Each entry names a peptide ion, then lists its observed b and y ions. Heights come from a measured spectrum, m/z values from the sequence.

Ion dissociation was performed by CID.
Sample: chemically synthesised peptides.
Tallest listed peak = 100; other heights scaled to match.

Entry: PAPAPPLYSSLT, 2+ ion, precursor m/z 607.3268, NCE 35
233.150:4% <y2>
266.150:6% <b3>
320.182:5% <y3>
337.187:50% <b4>
407.214:51% <y4>
434.240:8% <b5>
531.293:4% <b6>
570.277:80% <y5>
644.377:79% <b7>
683.361:4% <y6>
780.414:9% <y7>
807.440:100% <b8>
877.467:81% <y8>
894.472:14% <b9>
948.504:1% <y9>
981.504:8% <b10>
1045.556:1% <y10>
1094.588:7% <b11>
1116.594:1% <y11>

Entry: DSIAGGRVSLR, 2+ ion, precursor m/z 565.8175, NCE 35
175.119:3% <y1>
203.066:1% <b2>
288.203:1% <y2>
316.150:2% <b3>
329.169:1% <b7++>
344.217:1% <y6++>
372.727:1% <y7++>
375.235:1% <y3>
378.704:1% <b8++>
387.187:1% <b4>
408.246:2% <y8++>
444.209:1% <b5>
464.788:2% <y9++>
474.303:3% <y4>
478.762:1% <b10++>
501.230:2% <b6>
508.304:100% <y10++>
630.405:1% <y5>
657.331:1% <b7>
687.426:1% <y6>
744.448:1% <y7>
756.400:2% <b8>
815.485:1% <y8>
843.432:1% <b9>
928.569:3% <y9>
956.516:7% <b10>
1015.601:1% <y10>

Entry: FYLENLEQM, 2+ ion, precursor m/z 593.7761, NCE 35
278.117:46% <y2>
311.139:19% <b2>
407.159:51% <y3>
424.223:33% <b3>
520.244:49% <y4>
553.266:95% <b4>
634.286:56% <y5>
667.309:40% <b5>
763.329:44% <y6>
780.393:80% <b6>
876.413:9% <y7>
909.435:97% <b7>
1037.494:100% <b8>
1039.476:4% <y8>

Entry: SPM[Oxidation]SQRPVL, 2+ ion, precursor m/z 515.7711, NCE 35
185.092:4% <b2>
231.170:1% <y2>
306.695:1% <y5++>
328.223:20% <y3>
332.127:3% <b3>
350.211:1% <y6++>
352.163:3% <b6++>
400.690:10% <b7++>
419.159:6% <b4>
423.729:29% <y7++>
450.224:100% <b8++>
472.255:46% <y8++>
484.324:91% <y4>
547.218:8% <b5>
612.383:13% <y5>
699.415:31% <y6>
703.319:30% <b6>
800.372:1% <b7>
846.450:16% <y7>
899.440:2% <b8>
943.503:1% <y8>

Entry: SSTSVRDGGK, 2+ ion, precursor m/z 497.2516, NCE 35
147.113:6% <y1>
175.071:12% <b2>
204.134:3% <y2>
261.156:57% <y3>
276.119:6% <b3>
316.180:4% <y6++>
359.696:11% <y7++>
363.151:1% <b4>
367.177:2% <b7++>
376.183:10% <y4>
395.688:4% <b8++>
410.220:69% <y8++>
424.199:7% <b9++>
453.736:29% <y9++>
462.219:14% <b5>
532.284:16% <y5>
618.321:12% <b6>
631.352:14% <y6>
718.384:35% <y7>
733.348:100% <b7>
790.369:9% <b8>
819.432:25% <y8>
847.390:20% <b9>
906.464:1% <y9>

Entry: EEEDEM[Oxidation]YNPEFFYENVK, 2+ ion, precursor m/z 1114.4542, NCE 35
360.224:2% <y3>
388.135:1% <b3>
489.267:5% <y4>
503.162:4% <b4>
538.258:1% <y8++>
632.205:3% <b5>
652.330:17% <y5>
725.338:2% <y11++>
779.240:3% <b6>
799.398:28% <y6>
920.890:1% <y14++>
942.303:7% <b7>
946.467:17% <y7>
985.412:3% <y15++>
1049.933:1% <y16++>
1056.346:18% <b8>
1075.510:3% <y8>
1153.399:1% <b9>
1172.562:100% <y9>
1282.442:4% <b10>
1286.605:36% <y10>
1429.510:8% <b11>
1449.668:15% <y11>
1576.578:6% <b12>
1596.704:6% <y12>
1725.746:2% <y13>
1739.642:2% <b13>
1840.773:2% <y14>
1868.684:1% <b14>
1969.816:1% <y15>
1982.727:1% <b15>

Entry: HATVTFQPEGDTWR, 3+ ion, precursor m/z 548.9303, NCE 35
175.119:1% <y1>
181.103:1% <y2++>
205.113:1% <b4++>
209.103:1% <b2>
255.637:1% <b5++>
289.140:1% <y4++>
310.151:1% <b3>
317.651:1% <y5++>
329.171:11% <b6++>
361.198:1% <y2>
382.172:1% <y6++>
393.201:35% <b7++>
409.219:4% <b4>
430.698:100% <y7++>
441.727:2% <b8++>
462.246:2% <y3>
494.728:6% <y8++>
506.248:4% <b9++>
510.267:22% <b5>
534.759:4% <b10++>
568.262:1% <y9++>
577.273:3% <y4>
618.786:1% <y10++>
634.294:7% <y5>
642.796:1% <b12++>
657.336:10% <b6>
668.320:1% <y11++>
735.836:1% <b13++>
754.362:1% <y13++>
763.337:2% <y6>
785.394:49% <b7>
860.390:69% <y7>
882.447:1% <b8>
988.448:1% <y8>
1284.585:1% <b12>

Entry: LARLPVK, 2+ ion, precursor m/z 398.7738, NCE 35
147.113:20% <y1>
185.128:2% <b2>
227.660:1% <b4++>
246.181:2% <y2>
276.187:19% <b5++>
306.713:1% <y5++>
325.721:3% <b6++>
341.230:5% <b3>
342.232:5% <y6++>
343.234:6% <y3>
454.314:9% <b4>
456.318:3% <y4>
551.366:2% <b5>
612.419:5% <y5>
650.435:100% <b6>
683.456:4% <y6>

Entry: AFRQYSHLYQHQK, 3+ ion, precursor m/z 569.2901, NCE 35
188.111:1% <b3++>
219.113:3% <b2>
252.140:3% <b4++>
275.171:11% <y2>
333.672:2% <b5++>
352.180:2% <y5++>
375.214:8% <b3>
377.188:7% <b6++>
408.722:22% <y6++>
412.230:20% <y3>
445.717:97% <b7++>
477.251:27% <y7++>
502.259:85% <b8++>
503.272:20% <b4>
520.767:77% <y8++>
540.289:33% <y4>
583.791:23% <b9++>
602.299:5% <y9++>
647.820:29% <b10++>
666.328:17% <y10++>
666.336:17% <b5>
703.352:100% <y5>
716.349:80% <b11++>
744.379:5% <y11++>
753.368:36% <b6>
780.379:94% <b12++>
816.436:49% <y6>
890.427:25% <b7>
953.495:9% <y7>
1003.511:9% <b8>
1040.527:3% <y8>
1166.574:6% <b9>
1203.591:1% <y9>
1294.633:8% <b10>
1431.692:1% <b11>

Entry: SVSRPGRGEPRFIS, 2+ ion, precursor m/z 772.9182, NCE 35
219.134:1% <y2>
274.140:1% <b3>
366.202:2% <y3>
399.222:2% <b8++>
403.214:1% <y7++>
430.241:12% <b4>
463.744:4% <b9++>
481.264:14% <y8++>
512.270:2% <b10++>
522.303:2% <y4>
527.294:2% <b5>
558.301:4% <y10++>
584.315:7% <b6>
590.321:11% <b11++>
619.356:100% <y5>
636.352:4% <y11++>
663.855:10% <b12++>
720.397:96% <b13++>
729.402:31% <y13++>
740.416:23% <b7>
748.399:10% <y6>
797.438:25% <b8>
805.420:11% <y7>
926.480:50% <b9>
961.521:2% <y8>
1018.543:1% <y9>
1023.533:1% <b10>
1115.596:12% <y10>

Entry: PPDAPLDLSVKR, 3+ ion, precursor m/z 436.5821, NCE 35
152.111:1% <y2++>
175.119:7% <y1>
195.113:1% <b2>
201.645:4% <y3++>
245.161:11% <y4++>
301.703:100% <y5++>
303.214:14% <y2>
310.140:3% <b3>
359.216:5% <y6++>
381.177:13% <b4>
402.282:19% <y3>
415.758:1% <y7++>
464.285:11% <y8++>
478.230:3% <b5>
489.314:42% <y4>
499.803:19% <y9++>
557.317:17% <y10++>
567.314:1% <b11++>
591.314:7% <b6>
602.398:11% <y5>
605.843:93% <y11++>
706.341:69% <b7>
717.425:8% <y6>
819.425:3% <b8>
830.509:1% <y7>
906.457:1% <b9>
927.562:4% <y8>
998.599:1% <y9>
1005.525:1% <b10>
1113.626:1% <y10>

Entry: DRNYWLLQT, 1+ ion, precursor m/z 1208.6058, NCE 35
361.208:1% <y3>
386.178:1% <b3>
474.292:1% <y4>
549.242:1% <b4>
660.372:1% <y5>
735.321:2% <b5>
823.435:1% <y6>
848.405:3% <b6>
937.478:1% <y7>
961.489:6% <b7>
1089.548:24% <b8>
1093.579:100% <y8>

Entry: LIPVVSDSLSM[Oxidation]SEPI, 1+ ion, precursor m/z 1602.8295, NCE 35
522.365:1% <b5>
592.265:1% <y5>
609.397:1% <b6>
679.297:2% <y6>
724.424:1% <b7>
792.381:2% <y7>
811.456:7% <b8>
879.413:2% <y8>
924.540:11% <b9>
994.440:1% <y9>
1011.572:4% <b10>
1081.472:4% <y10>
1158.608:15% <b11>
1180.540:3% <y11>
1245.640:13% <b12>
1279.609:1% <y12>
1374.682:100% <b13>
1376.661:38% <y13>
1471.735:4% <b14>
1489.745:1% <y14>